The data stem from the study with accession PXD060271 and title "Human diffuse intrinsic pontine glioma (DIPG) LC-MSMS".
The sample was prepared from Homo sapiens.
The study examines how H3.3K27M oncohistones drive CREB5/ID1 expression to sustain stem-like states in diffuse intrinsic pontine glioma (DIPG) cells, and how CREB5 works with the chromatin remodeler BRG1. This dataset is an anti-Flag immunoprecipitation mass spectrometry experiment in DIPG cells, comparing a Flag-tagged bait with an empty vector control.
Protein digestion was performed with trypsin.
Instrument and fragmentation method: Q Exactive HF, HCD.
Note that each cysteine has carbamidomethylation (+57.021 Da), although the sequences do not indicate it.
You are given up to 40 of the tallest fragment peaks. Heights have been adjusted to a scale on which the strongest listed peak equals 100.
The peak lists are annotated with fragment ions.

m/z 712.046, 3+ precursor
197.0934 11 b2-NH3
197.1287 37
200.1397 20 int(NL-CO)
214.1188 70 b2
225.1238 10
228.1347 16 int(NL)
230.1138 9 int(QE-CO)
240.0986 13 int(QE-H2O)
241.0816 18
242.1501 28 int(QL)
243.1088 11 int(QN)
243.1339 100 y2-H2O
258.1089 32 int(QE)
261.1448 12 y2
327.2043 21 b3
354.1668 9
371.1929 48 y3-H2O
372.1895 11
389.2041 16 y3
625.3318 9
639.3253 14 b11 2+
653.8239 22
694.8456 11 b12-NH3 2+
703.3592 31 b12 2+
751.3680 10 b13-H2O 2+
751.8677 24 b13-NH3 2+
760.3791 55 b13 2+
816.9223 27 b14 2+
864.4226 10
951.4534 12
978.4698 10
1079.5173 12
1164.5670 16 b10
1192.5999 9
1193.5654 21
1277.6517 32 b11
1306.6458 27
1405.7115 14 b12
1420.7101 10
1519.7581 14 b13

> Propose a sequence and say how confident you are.
VNLSQDLEHQLQNIIQEL (high, 99%)